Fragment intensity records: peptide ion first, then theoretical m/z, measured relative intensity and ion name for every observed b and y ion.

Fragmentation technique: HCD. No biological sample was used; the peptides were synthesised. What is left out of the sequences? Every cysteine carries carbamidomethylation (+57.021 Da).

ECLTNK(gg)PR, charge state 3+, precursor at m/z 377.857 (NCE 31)
mz 136.589 intens 60 y2(2+), mz 175.119 intens 240 y1, mz 257.658 intens 30 y3(2+), mz 272.172 intens 1000 y2, mz 290.081 intens 90 b2,
mz 314.680 intens 10 y4(2+), mz 403.165 intens 20 b3, mz 504.212 intens 10 b4, mz 514.310 intens 170 y3, mz 628.353 intens 160 y4,
mz 729.400 intens 120 y5

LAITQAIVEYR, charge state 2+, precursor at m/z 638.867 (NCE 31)
mz 175.119 intens 100 y1, mz 185.128 intens 780 b2, mz 298.213 intens 240 b3, mz 338.182 intens 370 y2, mz 399.260 intens 180 b4,
mz 439.740 intens 60 y7(2+), mz 467.225 intens 270 y3, mz 490.264 intens 110 y8(2+), mz 527.319 intens 70 b5, mz 546.806 intens 30 y9(2+),
mz 566.293 intens 510 y4, mz 598.356 intens 100 b6, mz 679.377 intens 540 y5, mz 711.440 intens 20 b7, mz 750.414 intens 840 y6,
mz 878.473 intens 550 y7, mz 979.521 intens 1000 y8, mz 1092.605 intens 230 y9, mz 1163.642 intens 80 y10

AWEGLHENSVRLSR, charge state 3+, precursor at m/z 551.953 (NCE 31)
mz 175.119 intens 40 y1, mz 258.124 intens 340 b2, mz 262.151 intens 10 y2, mz 375.235 intens 30 y3, mz 387.166 intens 20 b3,
mz 416.243 intens 50 y7(2+), mz 444.188 intens 20 b4, mz 480.765 intens 100 y8(2+), mz 531.336 intens 20 y4, mz 549.294 intens 350 y9(2+),
mz 557.272 intens 10 b5, mz 605.836 intens 90 y10(2+), mz 630.405 intens 30 y5, mz 634.347 intens 710 y11(2+), mz 698.868 intens 1000 y12(2+),
mz 717.437 intens 20 y6, mz 791.908 intens 100 y13(2+), mz 831.480 intens 20 y7, mz 960.522 intens 40 y8, mz 1097.581 intens 20 y9

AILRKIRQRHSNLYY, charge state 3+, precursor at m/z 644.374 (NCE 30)
mz 182.081 intens 1000 y1, mz 185.128 intens 135 b2, mz 345.145 intens 757 y2, mz 426.301 intens 297 b7(2+), mz 454.314 intens 108 b4,
mz 490.330 intens 108 b8(2+), mz 568.380 intens 486 b9(2+), mz 675.357 intens 135 y10(2+), mz 680.426 intens 81 b11(2+), mz 737.447 intens 216 b12(2+),
mz 739.405 intens 216 y11(2+), mz 793.989 intens 297 b13(2+), mz 796.362 intens 108 y6, mz 875.521 intens 162 b14(2+), mz 1080.522 intens 81 y8

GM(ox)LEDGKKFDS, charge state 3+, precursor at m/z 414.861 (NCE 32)
mz 106.050 intens 640 y1, mz 205.064 intens 330 b2, mz 221.077 intens 170 y2, mz 312.671 intens 140 y5(2+), mz 341.182 intens 1000 y6(2+),
mz 368.145 intens 80 y3, mz 398.695 intens 240 y7(2+), mz 463.217 intens 260 y8(2+), mz 496.240 intens 610 y4, mz 519.759 intens 380 y9(2+),
mz 624.335 intens 470 y5, mz 681.357 intens 220 y6, mz 796.384 intens 410 y7, mz 925.426 intens 190 y8

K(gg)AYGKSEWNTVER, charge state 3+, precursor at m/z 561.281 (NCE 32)
mz 175.119 intens 320 y1, mz 304.162 intens 190 y2, mz 314.182 intens 190 b2, mz 402.704 intens 50 y6(2+), mz 403.230 intens 360 y3,
mz 477.246 intens 280 b3, mz 504.278 intens 760 y4, mz 532.762 intens 40 b8(2+), mz 534.267 intens 60 b4, mz 574.788 intens 230 y9(2+),
mz 589.783 intens 70 b9(2+), mz 603.299 intens 500 y10(2+), mz 618.321 intens 990 y5, mz 662.362 intens 60 b5, mz 684.831 intens 1000 y11(2+),
mz 720.349 intens 510 y12(2+), mz 804.400 intens 770 y6, mz 878.437 intens 150 b7, mz 933.442 intens 250 y7, mz 1020.474 intens 850 y8,
mz 1205.591 intens 80 y10

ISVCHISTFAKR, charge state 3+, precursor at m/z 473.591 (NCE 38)
mz 175.119 intens 400 y1, mz 201.123 intens 100 b2, mz 261.163 intens 20 y4(2+), mz 303.214 intens 40 y2, mz 355.203 intens 20 y6(2+),
mz 374.251 intens 80 y3, mz 480.275 intens 200 y8(2+), mz 521.319 intens 90 y4, mz 560.290 intens 240 y9(2+), mz 597.281 intens 80 b5,
mz 609.824 intens 60 y10(2+), mz 622.367 intens 170 y5, mz 653.340 intens 140 y11(2+), mz 709.399 intens 1000 y6, mz 822.483 intens 660 y7,
mz 959.542 intens 300 y8, mz 1119.573 intens 130 y9

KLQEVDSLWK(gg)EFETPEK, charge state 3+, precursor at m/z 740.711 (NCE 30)
mz 147.113 intens 190 y1, mz 242.186 intens 50 b2, mz 276.155 intens 90 y2, mz 370.245 intens 80 b3, mz 373.208 intens 1000 y3,
mz 400.711 intens 30 b7(2+), mz 457.253 intens 10 b8(2+), mz 474.256 intens 520 y4, mz 499.287 intens 70 b4, mz 550.293 intens 50 b9(2+),
mz 561.277 intens 290 y8(2+), mz 598.356 intens 150 b5, mz 603.298 intens 210 y5, mz 654.317 intens 440 y9(2+), mz 671.362 intens 180 b10(2+),
mz 710.859 intens 30 y10(2+), mz 713.383 intens 260 b6, mz 735.883 intens 50 b11(2+), mz 750.367 intens 590 y6, mz 754.375 intens 40 y11(2+),
mz 800.415 intens 300 b7, mz 809.417 intens 30 b12(2+), mz 873.938 intens 30 b13(2+), mz 879.409 intens 950 y7, mz 913.499 intens 640 b8,
mz 924.462 intens 50 b14(2+), mz 925.944 intens 20 y14(2+), mz 989.973 intens 40 y15(2+), mz 1037.510 intens 20 b16(2+), mz 1046.515 intens 20 y16(2+),
mz 1099.578 intens 290 b9, mz 1121.547 intens 420 y8, mz 1307.627 intens 120 y9, mz 1341.716 intens 10 b10, mz 1507.743 intens 20 y11

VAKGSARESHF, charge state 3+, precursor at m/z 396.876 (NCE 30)
mz 166.086 intens 300 y1, mz 171.113 intens 210 b2, mz 303.145 intens 120 y2, mz 373.683 intens 10 y6(2+), mz 390.177 intens 70 y3,
mz 417.199 intens 50 y7(2+), mz 443.741 intens 30 b9(2+), mz 445.709 intens 900 y8(2+), mz 509.757 intens 980 y9(2+), mz 512.270 intens 90 b10(2+),
mz 545.275 intens 1000 y10(2+), mz 675.321 intens 20 y5, mz 746.358 intens 40 y6, mz 833.390 intens 90 y7, mz 890.411 intens 660 y8

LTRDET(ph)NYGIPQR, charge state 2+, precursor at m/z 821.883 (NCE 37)
mz 175.119 intens 480 y1, mz 215.139 intens 60 b2, mz 303.178 intens 30 y2, mz 371.240 intens 120 b3, mz 400.230 intens 1000 y3,
mz 486.267 intens 290 b4, mz 513.314 intens 60 y4, mz 537.219 intens 20 b8(2+), mz 570.336 intens 150 y5, mz 615.310 intens 160 b5,
mz 714.817 intens 50 y11(2+), mz 733.399 intens 60 y6, mz 765.341 intens 50 y12(2+), mz 847.442 intens 40 y7, mz 910.367 intens 30 b7,
mz 1028.456 intens 200 y8, mz 1073.430 intens 20 b8, mz 1130.451 intens 180 b9, mz 1157.499 intens 100 y9, mz 1243.535 intens 240 b10,
mz 1272.526 intens 130 y10, mz 1468.647 intens 40 b12

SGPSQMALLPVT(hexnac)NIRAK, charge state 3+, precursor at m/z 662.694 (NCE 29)
mz 145.061 intens 120 b2, mz 147.113 intens 40 y1, mz 218.150 intens 50 y2, mz 242.114 intens 210 b3, mz 329.146 intens 250 b4,
mz 374.251 intens 190 y3, mz 457.204 intens 510 b5, mz 487.335 intens 60 y4, mz 551.317 intens 470 y8(2+), mz 588.245 intens 400 b6,
mz 601.378 intens 260 y5, mz 607.859 intens 140 y9(2+), mz 659.282 intens 430 b7, mz 664.401 intens 500 y10(2+), mz 699.919 intens 240 y11(2+),
mz 765.440 intens 290 y12(2+), mz 772.366 intens 860 b8, mz 829.469 intens 130 y13(2+), mz 872.985 intens 170 y14(2+), mz 885.450 intens 1000 b9,
mz 905.505 intens 130 y6, mz 1081.571 intens 60 b11, mz 1101.626 intens 720 y8, mz 1327.794 intens 550 y10

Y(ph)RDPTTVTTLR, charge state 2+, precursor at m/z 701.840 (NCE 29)
mz 175.119 intens 320 y1, mz 288.203 intens 30 y2, mz 389.251 intens 40 y3, mz 400.138 intens 50 b2, mz 490.298 intens 190 y4,
mz 515.165 intens 890 b3, mz 589.367 intens 100 y5, mz 690.414 intens 50 y6, mz 888.515 intens 1000 y8, mz 913.382 intens 100 b7,
mz 1003.542 intens 110 y9, mz 1014.429 intens 40 b8

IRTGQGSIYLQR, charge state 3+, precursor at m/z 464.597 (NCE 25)
mz 175.119 intens 40 y1, mz 208.634 intens 20 y3(2+), mz 270.192 intens 20 b2, mz 278.664 intens 30 b5(2+), mz 290.166 intens 160 y4(2+),
mz 303.178 intens 170 y2, mz 307.174 intens 20 b6(2+), mz 346.708 intens 40 y5(2+), mz 350.690 intens 90 b7(2+), mz 407.233 intens 10 b8(2+),
mz 416.262 intens 410 y3, mz 428.262 intens 20 b4, mz 556.320 intens 70 b5, mz 579.325 intens 1000 y4, mz 613.342 intens 110 b6,
mz 639.849 intens 10 y11(2+), mz 692.409 intens 200 y5, mz 700.374 intens 340 b7, mz 779.441 intens 30 y6, mz 813.458 intens 190 b8,
mz 836.462 intens 40 y7, mz 976.521 intens 30 b9